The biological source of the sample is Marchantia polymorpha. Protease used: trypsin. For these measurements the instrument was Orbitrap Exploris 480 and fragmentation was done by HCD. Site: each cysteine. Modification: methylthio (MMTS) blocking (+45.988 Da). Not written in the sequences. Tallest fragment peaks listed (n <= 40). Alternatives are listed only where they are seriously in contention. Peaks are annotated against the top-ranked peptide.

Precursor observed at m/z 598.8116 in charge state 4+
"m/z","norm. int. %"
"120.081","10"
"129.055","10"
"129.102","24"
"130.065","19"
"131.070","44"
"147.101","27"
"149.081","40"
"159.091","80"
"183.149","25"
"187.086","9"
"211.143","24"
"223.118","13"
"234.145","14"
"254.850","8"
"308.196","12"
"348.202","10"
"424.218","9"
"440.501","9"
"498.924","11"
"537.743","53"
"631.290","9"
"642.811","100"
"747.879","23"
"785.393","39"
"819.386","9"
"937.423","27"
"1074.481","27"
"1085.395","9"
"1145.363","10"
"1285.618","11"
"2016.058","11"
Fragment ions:
y13 2+ 642.811
immonium W 159.091
y11 2+ 537.743
b7 785.393
y11 1074.481
y10 937.423
int. LP-CO 183.149
int. LP 211.143
y1-H2O 129.102
y15 2+ 747.879
y2 234.145
int. PLP 308.196
y15 3+ 498.924
b2-H2O 2+ 120.081
int. PLH 348.202
Putative IDs: {"KQSSPAWLPLPLHGGNSESTASK": "90%"}
PTMs: none | Explained intensity: 66% | Bonds covered: 6 of 22 | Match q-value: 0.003 | Observed mass: 2391.217 Da | Residues the ladder does not order: K1-W7, P9-L10, P11-L12, G14-A21, S22-K23